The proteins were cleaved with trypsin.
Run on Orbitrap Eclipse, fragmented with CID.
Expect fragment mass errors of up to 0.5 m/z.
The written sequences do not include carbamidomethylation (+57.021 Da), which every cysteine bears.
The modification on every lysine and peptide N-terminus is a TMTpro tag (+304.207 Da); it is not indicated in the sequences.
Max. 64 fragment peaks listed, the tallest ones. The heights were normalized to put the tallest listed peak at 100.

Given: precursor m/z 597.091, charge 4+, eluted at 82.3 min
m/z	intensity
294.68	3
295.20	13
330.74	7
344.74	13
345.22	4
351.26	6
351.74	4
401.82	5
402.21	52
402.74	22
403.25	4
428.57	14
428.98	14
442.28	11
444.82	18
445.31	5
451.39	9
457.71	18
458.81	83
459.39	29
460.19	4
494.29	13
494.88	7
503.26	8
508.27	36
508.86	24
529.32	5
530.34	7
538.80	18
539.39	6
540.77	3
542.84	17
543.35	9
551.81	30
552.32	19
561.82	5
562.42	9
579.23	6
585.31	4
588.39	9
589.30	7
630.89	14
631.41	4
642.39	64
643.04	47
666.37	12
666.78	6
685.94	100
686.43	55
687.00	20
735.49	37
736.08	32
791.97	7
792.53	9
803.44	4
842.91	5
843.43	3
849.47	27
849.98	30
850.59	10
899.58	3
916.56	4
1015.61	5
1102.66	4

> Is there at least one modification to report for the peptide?
Negative.

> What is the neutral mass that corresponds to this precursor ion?
2384.335 Da, from (m/z − 1.00728) × 4.

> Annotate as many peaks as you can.
b(3)++ = 344.74, y(3)++ = 351.26, b(4)++ = 402.21, b(1) = 442.28, y(1) = 451.39, y(10)+++ = 457.71, b(5)++ = 458.81, b(6)++ = 508.27, y(7)++ = 529.32, b(7)++ = 551.81, y(2) = 588.39, y(9)++ = 642.39, y(10)++ = 685.94, y(11)++ = 735.49, y(12)++ = 791.97, b(4) = 803.44, b(13)++ = 842.91, y(13)++ = 849.47, b(5) = 916.56, b(6) = 1015.61, b(7) = 1102.66

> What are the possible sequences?
HFVDLVSPEALGDLHK
Posterior probability: 99%

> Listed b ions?
b1, b3, b4, b5, b6, b7 and b13.

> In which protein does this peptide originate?
Transcriptional regulator, MarR family (KY5_5522c, A0A291QFG2), residues 127 to 142.